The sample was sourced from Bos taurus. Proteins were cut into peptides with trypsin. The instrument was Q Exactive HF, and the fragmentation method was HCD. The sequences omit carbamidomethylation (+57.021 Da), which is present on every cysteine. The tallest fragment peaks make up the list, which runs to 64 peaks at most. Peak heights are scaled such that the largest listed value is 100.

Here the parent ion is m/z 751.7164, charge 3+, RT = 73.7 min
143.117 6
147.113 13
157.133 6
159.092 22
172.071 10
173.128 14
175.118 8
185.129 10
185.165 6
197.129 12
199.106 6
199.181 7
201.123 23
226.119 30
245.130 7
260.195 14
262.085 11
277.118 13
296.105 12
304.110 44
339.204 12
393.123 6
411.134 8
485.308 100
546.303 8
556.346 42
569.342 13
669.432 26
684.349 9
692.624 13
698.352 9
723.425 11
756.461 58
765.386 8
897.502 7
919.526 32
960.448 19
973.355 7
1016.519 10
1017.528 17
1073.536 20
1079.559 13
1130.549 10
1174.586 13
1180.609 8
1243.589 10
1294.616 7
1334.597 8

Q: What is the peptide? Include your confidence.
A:
1. GNDQIRFELTCYSLAPQIK [0.99]

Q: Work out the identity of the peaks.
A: 485.308 = y(4); 756.461 = y(7); 556.346 = y(5); 919.526 = y(8); 226.119 = internal-PQ; 669.432 = y(6); 201.123 = internal-SL; 1073.536 = b(9); 960.448 = b(8); 173.128 = internal-SL-CO; 260.195 = y(2); 277.118 = internal-FE; 1174.586 = b(10); 1079.559 = y(9); 147.113 = y(1); 339.204 = internal-PQI; 262.085 = internal-TC; 185.129 = internal-LA; 172.071 = b(2); 684.349 = b(6); 546.303 = internal-IRFE; 1334.597 = b(11); 1180.609 = y(10); 411.134 = internal-CYS; 393.123 = internal-CYS-H2O; 157.133 = internal-LA-CO